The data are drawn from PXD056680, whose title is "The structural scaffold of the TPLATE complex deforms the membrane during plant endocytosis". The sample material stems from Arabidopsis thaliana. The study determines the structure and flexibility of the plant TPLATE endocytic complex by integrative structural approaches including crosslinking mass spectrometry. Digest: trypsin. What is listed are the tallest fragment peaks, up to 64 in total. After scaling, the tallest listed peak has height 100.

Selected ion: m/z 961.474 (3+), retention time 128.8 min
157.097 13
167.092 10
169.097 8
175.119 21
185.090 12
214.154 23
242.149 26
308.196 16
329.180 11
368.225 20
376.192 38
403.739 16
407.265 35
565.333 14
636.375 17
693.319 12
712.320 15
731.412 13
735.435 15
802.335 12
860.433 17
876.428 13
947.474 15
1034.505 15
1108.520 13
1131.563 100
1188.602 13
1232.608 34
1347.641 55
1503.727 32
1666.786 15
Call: [Carbamidomethyl]-IASPPIVASC[Carbamidomethyl]YYGVDTPSSEELISNR
Chance of being right: 35%
Measured neutral mass: 2881.400 Da
What each peak is: [(175.119, "y1"), (376.192, "y3"), (731.412, "y6"), (860.433, "y7"), (947.474, "y8"), (1034.505, "y9"), (1131.563, "y10"), (1232.608, "y11"), (1347.641, "y12"), (1503.727, "y14"), (1666.786, "y15"), (242.149, "b2"), (329.180, "b3"), (636.375, "b6"), (735.435, "b7"), (214.154, "a2"), (157.097, "int. GV"), (185.090, "int. SP"), (308.196, "int. PPI"), (407.265, "int. PPIV"), (565.333, "int. PPIVAS")]